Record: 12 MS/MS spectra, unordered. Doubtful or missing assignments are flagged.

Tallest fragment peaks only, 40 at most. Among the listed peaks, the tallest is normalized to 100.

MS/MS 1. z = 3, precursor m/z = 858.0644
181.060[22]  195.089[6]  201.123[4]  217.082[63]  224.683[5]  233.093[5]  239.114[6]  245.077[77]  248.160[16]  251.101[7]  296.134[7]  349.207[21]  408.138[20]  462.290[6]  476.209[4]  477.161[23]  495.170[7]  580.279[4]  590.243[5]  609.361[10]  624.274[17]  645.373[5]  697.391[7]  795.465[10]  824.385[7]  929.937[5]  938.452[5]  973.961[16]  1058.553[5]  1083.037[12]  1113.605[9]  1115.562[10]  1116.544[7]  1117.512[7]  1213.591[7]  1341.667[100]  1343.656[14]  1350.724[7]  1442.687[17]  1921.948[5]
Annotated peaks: 248.160 = y2 | 349.207 = y3 | 462.290 = y4 | 609.361 = y5 | 1058.553 = y9 | 1115.562 = y10 | 1341.667 = y12 | 1083.037 = y20(2+) | 245.077 = b2 | 408.138 = b3 | 495.170 = b4 | 938.452 = y17-H2O(2+) | 973.961 = y18-H2O(2+) | 477.161 = b4-H2O | 590.243 = b5-H2O | 217.082 = a2 | 195.089 = internal GH | 201.123 = internal SL | 233.093 = internal YS-H2O | 239.114 = internal HT | 251.101 = internal YS | 296.134 = internal GHT
Assignment: DEYSLAQEGHTPEGGYTQFLTTK - very likely
Mods: none | Explained intensity: 73% | Stretches of unproven order: D1-E2, L5-T11, P12-E13, G15-Q18, T22-K23

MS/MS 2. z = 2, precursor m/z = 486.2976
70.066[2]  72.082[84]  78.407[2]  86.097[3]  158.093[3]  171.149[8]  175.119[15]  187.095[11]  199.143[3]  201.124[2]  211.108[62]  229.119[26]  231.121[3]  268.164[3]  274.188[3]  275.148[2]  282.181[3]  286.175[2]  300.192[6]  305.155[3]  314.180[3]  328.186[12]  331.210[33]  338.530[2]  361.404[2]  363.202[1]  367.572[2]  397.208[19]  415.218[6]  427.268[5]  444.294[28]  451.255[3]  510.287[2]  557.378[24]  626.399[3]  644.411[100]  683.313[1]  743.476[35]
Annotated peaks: 175.119 = y1 | 274.188 = y2 | 331.210 = y3 | 444.294 = y4 | 557.378 = y5 | 644.411 = y6 | 743.476 = y7 | 229.119 = b2 | 328.186 = b3 | 415.218 = b4 | 158.093 = y1-NH3 | 314.180 = y3-NH3 | 427.268 = y4-NH3 | 626.399 = y6-H2O | 211.108 = b2-H2O | 397.208 = b4-H2O | 201.124 = a2 | 300.192 = a3 | 171.149 = internal VV-CO | 199.143 = internal VV | 268.164 = internal VVS-H2O | 286.175 = internal VVS | 72.082 = immonium V | 86.097 = immonium L/I
Assignment: (ac)-SVVSLLGVR - near certain
Mods: acetylation on the N-terminus | Explained intensity: 93% | Stretches of unproven order: S1-V2

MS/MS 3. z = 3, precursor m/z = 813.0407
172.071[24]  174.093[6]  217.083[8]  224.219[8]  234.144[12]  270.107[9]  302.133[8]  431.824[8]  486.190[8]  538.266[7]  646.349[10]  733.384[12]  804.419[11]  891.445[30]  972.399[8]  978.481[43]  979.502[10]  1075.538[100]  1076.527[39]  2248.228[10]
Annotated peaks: 234.144 = y2 | 646.349 = y6 | 733.384 = y7 | 804.419 = y8 | 891.445 = y9 | 978.481 = y10 | 1075.538 = y11 | 538.266 = y11(2+) | 172.071 = b2 | 486.190 = b5 | 217.083 = internal TD
Assignment: GNADQSSVAAATDSSPSSASNANLSK - very likely
Mods: none | Explained intensity: 71% | Stretches of unproven order: G1-N2, A3-Q5, S6-S15, N21-L24, S25-K26

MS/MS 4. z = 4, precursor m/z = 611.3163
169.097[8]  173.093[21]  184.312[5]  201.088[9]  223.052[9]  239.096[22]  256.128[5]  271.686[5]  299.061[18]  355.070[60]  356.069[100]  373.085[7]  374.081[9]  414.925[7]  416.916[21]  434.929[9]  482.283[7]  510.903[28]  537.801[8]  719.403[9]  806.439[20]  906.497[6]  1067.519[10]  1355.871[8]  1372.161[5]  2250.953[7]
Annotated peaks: 719.403 = y7 | 806.439 = y8 | 1067.519 = y11 | 201.088 = b2 | 173.093 = a2
Assignment: AEPPSAKPAVASPATSSSSGTTANKK - toss-up

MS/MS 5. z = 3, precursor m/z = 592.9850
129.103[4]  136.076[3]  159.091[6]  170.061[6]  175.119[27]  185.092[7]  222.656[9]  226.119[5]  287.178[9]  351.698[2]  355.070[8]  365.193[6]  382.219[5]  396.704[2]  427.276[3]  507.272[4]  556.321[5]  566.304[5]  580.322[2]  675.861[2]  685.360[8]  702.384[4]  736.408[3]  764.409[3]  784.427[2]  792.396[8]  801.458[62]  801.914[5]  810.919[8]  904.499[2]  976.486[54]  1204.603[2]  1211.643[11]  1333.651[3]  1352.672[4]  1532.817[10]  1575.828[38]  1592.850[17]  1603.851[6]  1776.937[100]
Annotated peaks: 175.119 = y1 | 222.656 = y3(2+) | 287.178 = y4(2+) | 702.384 = y5 | 351.698 = y5(2+) | 801.458 = y6 | 507.272 = y8(2+) | 1211.643 = y10 | 1592.850 = y13 | 185.092 = b2 | 566.304 = b5 | 764.409 = b7 | 976.486 = b9 | 1204.603 = b11 | 1333.651 = b12 | 801.914 = b14(2+) | 427.276 = y3-NH3 | 556.321 = y4-NH3 | 685.360 = y5-NH3 | 784.427 = y6-NH3 | 675.861 = y11-NH3(2+) | 1575.828 = y13-NH3 | 736.408 = a7 | 1776.937 = precursor | 226.119 = internal PQ | 382.219 = internal PQR | 580.322 = internal PQRPT
Assignment: (ac)-AAPQRPTPDVEELRR - near certain
Mods: acetylation on the N-terminus | Explained intensity: 85% | Stretches of unproven order: A1-A2, P3-R5, P6-T7, P8-D9, L13-R14

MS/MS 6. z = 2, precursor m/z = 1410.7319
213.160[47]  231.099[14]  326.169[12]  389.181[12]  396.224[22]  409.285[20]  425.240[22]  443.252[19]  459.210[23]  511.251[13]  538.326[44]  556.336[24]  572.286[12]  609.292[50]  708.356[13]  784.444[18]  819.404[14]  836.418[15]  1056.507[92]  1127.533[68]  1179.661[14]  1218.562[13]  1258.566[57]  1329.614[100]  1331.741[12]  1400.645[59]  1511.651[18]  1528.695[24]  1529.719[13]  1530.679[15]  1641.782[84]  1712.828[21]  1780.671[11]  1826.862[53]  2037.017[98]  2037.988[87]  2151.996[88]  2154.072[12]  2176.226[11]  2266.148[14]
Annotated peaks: 609.292 = y5 | 708.356 = y6 | 836.418 = y7 | 1056.507 = y9 | 1127.533 = y10 | 1258.566 = y11 | 1329.614 = y12 | 1400.645 = y13 | 1528.695 = y14 | 1641.782 = y15 | 1712.828 = y16 | 1826.862 = y17 | 2037.017 = y19 | 213.160 = b2 | 556.336 = b5 | 784.444 = b7 | 1179.661 = b11 | 389.181 = y3-H2O | 819.404 = y7-NH3 | 409.285 = b4-H2O | 538.326 = b5-H2O | 231.099 = internal TE | 326.169 = internal IDP | 396.224 = internal PINA | 459.210 = internal TEID
Assignment: VIITEIDPINALQAAMAGYQVTTMEK - near certain
Mods: none | Explained intensity: 73% | Stretches of unproven order: V1-I2, I3-E5, I6-D7, P8-I9, G18-Y19, T22-K26

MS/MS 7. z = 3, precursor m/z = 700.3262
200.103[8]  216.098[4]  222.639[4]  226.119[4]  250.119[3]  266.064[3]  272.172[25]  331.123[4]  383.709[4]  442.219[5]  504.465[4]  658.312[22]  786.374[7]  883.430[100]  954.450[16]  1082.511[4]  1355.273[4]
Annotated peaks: 272.172 = y2 | 658.312 = y6 | 786.374 = y7 | 883.430 = y8 | 442.219 = y8(2+) | 954.450 = y9 | 1082.511 = y10 | 216.098 = b2 | 331.123 = b3 | 200.103 = internal AQ | 226.119 = internal PQ
Assignment: SQDATEASGVAQAPQGAEEPR - very likely
Mods: none | Explained intensity: 90% | Stretches of unproven order: S1-Q2, A4-A11, G16-E19, P20-R21

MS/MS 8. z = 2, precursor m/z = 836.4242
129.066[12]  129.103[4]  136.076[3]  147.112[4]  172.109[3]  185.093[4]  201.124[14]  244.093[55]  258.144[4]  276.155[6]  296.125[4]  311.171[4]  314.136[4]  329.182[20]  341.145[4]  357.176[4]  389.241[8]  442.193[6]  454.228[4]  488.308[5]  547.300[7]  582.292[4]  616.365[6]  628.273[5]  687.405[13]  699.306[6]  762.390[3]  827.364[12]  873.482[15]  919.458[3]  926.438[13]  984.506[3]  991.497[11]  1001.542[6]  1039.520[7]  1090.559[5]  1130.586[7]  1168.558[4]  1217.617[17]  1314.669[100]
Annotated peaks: 147.112 = y1 | 276.155 = y2 | 389.241 = y3 | 488.308 = y4 | 616.365 = y5 | 687.405 = y6 | 873.482 = y7 | 1001.542 = y8 | 1130.586 = y9 | 1217.617 = y10 | 1314.669 = y11 | 129.066 = b2 | 244.093 = b3 | 357.176 = b4 | 454.228 = b5 | 129.103 = y1-H2O | 258.144 = y2-H2O | 984.506 = y8-NH3 | 329.182 = a4 | 185.093 = internal PS | 296.125 = internal PSE-H2O | 314.136 = internal PSE | 442.193 = internal PSEQ | 628.273 = internal PSEQW | 699.306 = internal PSEQWA
Assignment: GADIPSEQWAQVIEK selected as M+1 - very likely
Mods: none | Explained intensity: 77% | Stretches of unproven order: G1-A2

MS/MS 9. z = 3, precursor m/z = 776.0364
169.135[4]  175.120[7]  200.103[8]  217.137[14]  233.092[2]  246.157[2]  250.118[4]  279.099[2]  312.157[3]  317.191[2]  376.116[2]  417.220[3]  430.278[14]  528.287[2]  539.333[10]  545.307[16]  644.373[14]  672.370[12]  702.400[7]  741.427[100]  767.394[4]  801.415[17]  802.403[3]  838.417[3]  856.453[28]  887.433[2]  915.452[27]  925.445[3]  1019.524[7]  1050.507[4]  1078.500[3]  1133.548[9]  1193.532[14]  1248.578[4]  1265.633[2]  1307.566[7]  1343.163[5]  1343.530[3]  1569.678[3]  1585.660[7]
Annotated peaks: 175.120 = y1 | 246.157 = y2 | 317.191 = y3 | 430.278 = y4 | 545.307 = y5 | 644.373 = y6 | 741.427 = y7 | 856.453 = y8 | 1019.524 = y9 | 1133.548 = y10 | 1248.578 = y11 | 672.370 = b6 | 801.415 = b7 | 915.452 = b8 | 1078.500 = b9 | 1193.532 = b10 | 1307.566 = b11 | 1585.660 = b13 | 528.287 = y5-NH3 | 279.099 = internal YD | 312.157 = internal DPV
Assignment: TLRDSVENYDNYDPVDLAAR - near certain
Mods: none | Explained intensity: 78% | Stretches of unproven order: T1-V6

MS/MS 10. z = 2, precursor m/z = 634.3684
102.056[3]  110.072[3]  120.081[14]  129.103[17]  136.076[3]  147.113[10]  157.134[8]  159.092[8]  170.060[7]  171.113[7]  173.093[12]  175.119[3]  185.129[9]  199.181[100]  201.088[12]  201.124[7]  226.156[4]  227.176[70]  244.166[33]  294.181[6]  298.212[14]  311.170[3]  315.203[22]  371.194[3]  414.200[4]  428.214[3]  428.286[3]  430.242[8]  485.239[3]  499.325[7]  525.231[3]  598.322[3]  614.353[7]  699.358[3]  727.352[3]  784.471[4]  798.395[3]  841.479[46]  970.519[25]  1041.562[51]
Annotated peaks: 147.113 = y1 | 244.166 = y2 | 315.203 = y3 | 428.286 = y4 | 499.325 = y5 | 614.353 = y6 | 841.479 = y9 | 970.519 = y10 | 1041.562 = y11 | 227.176 = b2 | 298.212 = b3 | 129.103 = y1-H2O | 226.156 = y2-H2O | 199.181 = a2 | 157.134 = internal LA-CO | 171.113 = internal GI | 173.093 = internal AE-CO | 185.129 = internal LA | 201.088 = internal AE | 371.194 = internal LAEG | 102.056 = immonium E
Assignment: LLAEGGIDALAPK - near certain
Mods: none | Explained intensity: 83% | Stretches of unproven order: G5-I7

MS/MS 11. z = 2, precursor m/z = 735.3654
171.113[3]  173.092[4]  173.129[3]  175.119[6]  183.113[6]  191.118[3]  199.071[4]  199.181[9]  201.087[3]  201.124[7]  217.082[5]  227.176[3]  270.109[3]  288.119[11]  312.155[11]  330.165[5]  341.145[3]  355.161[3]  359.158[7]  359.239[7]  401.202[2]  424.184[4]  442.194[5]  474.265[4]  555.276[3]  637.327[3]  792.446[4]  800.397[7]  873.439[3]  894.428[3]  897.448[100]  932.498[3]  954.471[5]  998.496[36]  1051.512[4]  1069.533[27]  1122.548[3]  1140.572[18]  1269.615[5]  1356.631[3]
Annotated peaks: 175.119 = y1 | 359.239 = y3 | 474.265 = y4 | 637.327 = y5 | 800.397 = y6 | 897.448 = y7 | 998.496 = y8 | 1069.533 = y9 | 1140.572 = y10 | 1269.615 = y11 | 1356.631 = y12 | 201.124 = b2 | 330.165 = b3 | 401.202 = b4 | 1051.512 = y9-H2O | 1122.548 = y10-H2O | 183.113 = b2-H2O | 312.155 = b3-H2O | 555.276 = b6-H2O | 173.129 = a2 | 173.092 = internal AT | 199.071 = internal SE-H2O | 201.087 = internal EA | 217.082 = internal SE | 270.109 = internal SEA-H2O | 288.119 = internal SEA | 359.158 = internal SEAA
Assignment: LSEAATPYYDIAR - near certain
Mods: none | Explained intensity: 86% | Stretches of unproven order: I11-A12

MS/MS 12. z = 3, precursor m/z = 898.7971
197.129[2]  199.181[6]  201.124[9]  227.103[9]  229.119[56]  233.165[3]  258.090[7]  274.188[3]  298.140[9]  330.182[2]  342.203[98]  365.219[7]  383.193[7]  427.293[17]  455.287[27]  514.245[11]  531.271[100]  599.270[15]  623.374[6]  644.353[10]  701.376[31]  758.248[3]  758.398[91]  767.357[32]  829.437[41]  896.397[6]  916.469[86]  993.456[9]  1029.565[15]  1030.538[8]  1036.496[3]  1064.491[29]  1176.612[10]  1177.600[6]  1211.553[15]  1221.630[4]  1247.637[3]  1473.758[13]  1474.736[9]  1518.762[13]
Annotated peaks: 274.188 = y2 | 531.271 = y4 | 644.353 = y5 | 701.376 = y6 | 758.398 = y7 | 829.437 = y8 | 916.469 = y9 | 1029.565 = y10 | 1176.612 = y11 | 1247.637 = y12 | 1473.758 = y14 | 1036.496 = y20(2+) | 229.119 = b2 | 342.203 = b3 | 455.287 = b4 | 623.374 = b6 | 1221.630 = b12 | 1518.762 = b15 | 514.245 = y4-NH3 | 201.124 = a2 | 427.293 = a4 | 197.129 = internal PV | 227.103 = internal PE | 258.090 = internal PC(cam) | 298.140 = internal PEA | 365.219 = internal PAPV | 383.193 = internal PVAD | 599.270 = internal PVADTD
Assignment: VELIPAPVADTDPEAFLSAGGIPC(cam)VR - near certain
Mods: carbamidomethylation on C24 | Explained intensity: 85% | Stretches of unproven order: V1-E2, P5-A6, P7-D12, P13-E14, P23-C24, V25-R26

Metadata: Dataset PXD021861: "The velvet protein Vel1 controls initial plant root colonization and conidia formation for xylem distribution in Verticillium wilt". The sample comes from Verticillium dahliae JR2. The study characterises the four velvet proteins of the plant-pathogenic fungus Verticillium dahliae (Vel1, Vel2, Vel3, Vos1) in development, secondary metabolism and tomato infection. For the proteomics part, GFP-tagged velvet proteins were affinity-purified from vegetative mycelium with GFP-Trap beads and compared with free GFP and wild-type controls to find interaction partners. Digestion of the proteins employed trypsin. Instrument | Q Exactive HF. The software merged each recognised isotope cluster into one peak at charge 1.